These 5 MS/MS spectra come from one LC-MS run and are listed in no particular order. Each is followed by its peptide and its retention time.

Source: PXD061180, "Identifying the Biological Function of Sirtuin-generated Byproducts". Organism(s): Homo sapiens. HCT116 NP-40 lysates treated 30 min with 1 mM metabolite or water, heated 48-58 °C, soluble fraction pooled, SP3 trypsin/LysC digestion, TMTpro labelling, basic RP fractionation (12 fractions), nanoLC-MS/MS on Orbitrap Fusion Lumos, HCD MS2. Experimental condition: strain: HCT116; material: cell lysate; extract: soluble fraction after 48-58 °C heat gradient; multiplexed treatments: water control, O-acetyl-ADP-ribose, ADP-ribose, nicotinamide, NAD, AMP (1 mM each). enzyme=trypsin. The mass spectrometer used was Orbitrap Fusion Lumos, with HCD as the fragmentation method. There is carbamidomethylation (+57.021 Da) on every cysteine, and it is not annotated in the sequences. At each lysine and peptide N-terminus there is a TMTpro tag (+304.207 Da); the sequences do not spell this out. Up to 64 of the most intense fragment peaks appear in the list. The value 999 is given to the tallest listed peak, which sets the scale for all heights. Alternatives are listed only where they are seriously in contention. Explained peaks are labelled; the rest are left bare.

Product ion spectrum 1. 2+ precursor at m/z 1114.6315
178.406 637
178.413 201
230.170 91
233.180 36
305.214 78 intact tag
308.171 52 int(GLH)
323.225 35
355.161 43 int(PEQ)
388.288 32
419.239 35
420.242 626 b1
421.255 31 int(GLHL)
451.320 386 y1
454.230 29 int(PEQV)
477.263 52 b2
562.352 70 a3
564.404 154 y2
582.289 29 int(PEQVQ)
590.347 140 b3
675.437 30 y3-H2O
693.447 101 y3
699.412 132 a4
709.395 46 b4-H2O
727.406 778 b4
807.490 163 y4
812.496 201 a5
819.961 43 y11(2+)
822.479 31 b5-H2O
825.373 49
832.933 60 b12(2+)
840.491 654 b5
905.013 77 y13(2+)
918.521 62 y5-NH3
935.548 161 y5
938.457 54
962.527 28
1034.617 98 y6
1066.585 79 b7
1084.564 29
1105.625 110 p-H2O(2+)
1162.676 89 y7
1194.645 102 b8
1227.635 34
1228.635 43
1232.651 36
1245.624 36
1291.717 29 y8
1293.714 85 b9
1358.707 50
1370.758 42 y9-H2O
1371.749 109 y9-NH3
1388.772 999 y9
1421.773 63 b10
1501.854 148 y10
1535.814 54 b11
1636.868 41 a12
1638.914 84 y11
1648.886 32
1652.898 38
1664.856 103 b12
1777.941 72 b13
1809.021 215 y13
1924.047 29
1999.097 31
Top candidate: N[Deamidated]GLHLPEQVQNEIK 99%
Eluted at 49.4 min

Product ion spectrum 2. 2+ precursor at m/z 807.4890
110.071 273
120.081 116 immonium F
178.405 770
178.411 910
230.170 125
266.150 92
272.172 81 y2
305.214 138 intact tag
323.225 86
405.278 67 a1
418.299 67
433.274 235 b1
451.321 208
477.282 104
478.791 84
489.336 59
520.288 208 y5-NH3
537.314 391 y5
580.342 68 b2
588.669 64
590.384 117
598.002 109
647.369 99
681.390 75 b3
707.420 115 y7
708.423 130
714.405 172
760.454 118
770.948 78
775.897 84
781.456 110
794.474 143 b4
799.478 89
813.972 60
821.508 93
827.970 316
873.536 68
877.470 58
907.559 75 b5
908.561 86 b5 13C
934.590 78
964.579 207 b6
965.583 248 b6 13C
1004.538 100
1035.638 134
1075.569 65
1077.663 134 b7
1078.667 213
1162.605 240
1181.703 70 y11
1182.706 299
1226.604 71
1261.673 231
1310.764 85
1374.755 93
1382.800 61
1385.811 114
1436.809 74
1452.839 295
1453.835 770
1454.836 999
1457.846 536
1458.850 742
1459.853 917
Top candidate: QFTLIGIPPAPR 99%
Eluted at 78.7 min

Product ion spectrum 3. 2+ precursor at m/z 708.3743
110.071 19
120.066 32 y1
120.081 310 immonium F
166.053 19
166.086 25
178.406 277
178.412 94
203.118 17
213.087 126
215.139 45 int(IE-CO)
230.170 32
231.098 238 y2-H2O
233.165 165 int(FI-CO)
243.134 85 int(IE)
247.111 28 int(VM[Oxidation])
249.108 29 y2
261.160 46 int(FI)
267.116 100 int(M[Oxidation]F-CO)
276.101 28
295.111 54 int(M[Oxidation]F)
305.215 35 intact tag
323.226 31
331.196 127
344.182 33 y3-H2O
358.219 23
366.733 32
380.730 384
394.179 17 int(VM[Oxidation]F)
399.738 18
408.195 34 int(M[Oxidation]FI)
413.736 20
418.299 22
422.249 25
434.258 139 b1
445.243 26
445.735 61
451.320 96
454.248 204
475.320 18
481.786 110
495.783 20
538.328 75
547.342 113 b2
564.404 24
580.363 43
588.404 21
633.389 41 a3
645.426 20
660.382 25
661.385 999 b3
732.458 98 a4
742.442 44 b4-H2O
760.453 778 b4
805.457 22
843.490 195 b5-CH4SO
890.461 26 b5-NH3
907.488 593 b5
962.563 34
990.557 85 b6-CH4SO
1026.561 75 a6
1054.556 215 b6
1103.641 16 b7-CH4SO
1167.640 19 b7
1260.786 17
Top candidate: ELNVM[Oxidation]FIET 99%
Eluted at 71.7 min

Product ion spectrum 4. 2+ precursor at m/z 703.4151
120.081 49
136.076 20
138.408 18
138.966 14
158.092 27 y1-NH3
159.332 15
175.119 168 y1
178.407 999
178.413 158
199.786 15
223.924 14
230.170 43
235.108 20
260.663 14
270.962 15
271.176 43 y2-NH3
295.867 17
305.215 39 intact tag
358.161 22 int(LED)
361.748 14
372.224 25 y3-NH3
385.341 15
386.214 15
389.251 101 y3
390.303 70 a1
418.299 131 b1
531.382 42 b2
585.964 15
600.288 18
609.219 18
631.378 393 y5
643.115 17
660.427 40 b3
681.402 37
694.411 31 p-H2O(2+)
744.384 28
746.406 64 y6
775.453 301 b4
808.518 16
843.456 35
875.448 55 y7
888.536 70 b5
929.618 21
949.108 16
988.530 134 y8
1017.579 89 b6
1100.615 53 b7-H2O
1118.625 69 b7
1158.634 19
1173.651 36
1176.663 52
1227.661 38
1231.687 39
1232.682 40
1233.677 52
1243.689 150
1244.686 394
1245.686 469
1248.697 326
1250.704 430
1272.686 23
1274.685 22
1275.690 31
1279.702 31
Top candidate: ILEDLETLR 99%
Eluted at 83.6 min

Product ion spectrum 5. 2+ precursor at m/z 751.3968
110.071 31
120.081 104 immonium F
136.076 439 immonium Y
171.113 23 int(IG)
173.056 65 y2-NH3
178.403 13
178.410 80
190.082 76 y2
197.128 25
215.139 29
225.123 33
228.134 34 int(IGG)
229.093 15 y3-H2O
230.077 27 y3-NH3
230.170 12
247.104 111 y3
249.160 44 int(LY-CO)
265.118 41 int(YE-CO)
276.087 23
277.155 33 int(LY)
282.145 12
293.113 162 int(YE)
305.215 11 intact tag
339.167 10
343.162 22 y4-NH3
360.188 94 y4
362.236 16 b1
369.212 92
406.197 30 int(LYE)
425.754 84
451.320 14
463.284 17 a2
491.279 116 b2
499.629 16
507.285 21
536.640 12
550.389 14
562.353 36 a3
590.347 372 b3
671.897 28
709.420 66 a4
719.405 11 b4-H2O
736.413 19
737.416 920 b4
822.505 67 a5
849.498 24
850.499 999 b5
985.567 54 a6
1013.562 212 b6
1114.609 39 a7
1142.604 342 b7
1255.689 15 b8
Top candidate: GEVFLYEIGGN 99%
Eluted at 75.0 min